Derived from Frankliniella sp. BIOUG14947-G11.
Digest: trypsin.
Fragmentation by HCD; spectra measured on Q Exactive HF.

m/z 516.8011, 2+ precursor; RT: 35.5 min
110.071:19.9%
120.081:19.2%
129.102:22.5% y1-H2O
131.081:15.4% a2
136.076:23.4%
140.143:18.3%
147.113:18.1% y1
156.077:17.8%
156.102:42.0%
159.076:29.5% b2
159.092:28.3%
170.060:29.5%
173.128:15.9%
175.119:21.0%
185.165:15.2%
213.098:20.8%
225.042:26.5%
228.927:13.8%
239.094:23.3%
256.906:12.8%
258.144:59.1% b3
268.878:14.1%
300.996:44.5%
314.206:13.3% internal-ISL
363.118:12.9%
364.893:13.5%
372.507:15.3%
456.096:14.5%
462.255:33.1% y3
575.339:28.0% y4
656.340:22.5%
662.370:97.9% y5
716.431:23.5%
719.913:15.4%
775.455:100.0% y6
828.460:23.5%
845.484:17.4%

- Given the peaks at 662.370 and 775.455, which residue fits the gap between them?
  Gap of 113.085 observed, consistent with residue mass 113.084 for leucine or isoleucine (L/I).

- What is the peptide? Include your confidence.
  {"TGVISLK(lac)DK": 0.90}

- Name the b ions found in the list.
  b2 and b3.